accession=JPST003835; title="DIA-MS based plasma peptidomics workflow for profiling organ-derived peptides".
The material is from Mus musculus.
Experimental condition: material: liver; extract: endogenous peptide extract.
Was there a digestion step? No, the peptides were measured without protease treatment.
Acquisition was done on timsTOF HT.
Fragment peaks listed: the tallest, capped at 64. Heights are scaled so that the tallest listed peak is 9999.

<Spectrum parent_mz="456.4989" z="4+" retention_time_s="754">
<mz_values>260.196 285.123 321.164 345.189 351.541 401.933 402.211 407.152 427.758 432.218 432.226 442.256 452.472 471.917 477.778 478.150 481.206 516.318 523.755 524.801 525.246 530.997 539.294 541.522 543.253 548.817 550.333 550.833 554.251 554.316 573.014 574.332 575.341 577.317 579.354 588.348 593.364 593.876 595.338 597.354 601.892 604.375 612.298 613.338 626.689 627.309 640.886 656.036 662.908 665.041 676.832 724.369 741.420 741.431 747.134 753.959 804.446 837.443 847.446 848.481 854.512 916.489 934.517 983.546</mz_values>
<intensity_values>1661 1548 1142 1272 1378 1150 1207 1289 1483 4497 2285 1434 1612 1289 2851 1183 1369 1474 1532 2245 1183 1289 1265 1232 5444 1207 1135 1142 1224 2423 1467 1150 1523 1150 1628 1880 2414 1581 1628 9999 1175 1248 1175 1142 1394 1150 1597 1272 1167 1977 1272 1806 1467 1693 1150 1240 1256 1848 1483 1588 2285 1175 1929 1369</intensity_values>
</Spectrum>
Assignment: KGDNQSPIELHTKDIK
Confidence in the match: confident
Close rivals: none in contention
Calculated monoisotopic mass: 1821.9585 Da; Bond coverage: 8 of 15; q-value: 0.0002; Protein: Carbonic anhydrase 3 (Ca3, P16015)
Fragment assignments:
| m/z | ion |
|---|---|
| 260.196 | y2+ |
| 427.758 | y7++ |
| 525.246 | b5-H2O+ |
| 543.253 | b5+ |
| 548.817 | y9++ |
| 588.348 | y10-H2O++ |
| 597.354 | y10++ |
| 604.375 | y5+ |
| 741.420 | y6+ |
| 854.512 | y7+ |
| 983.546 | y8+ |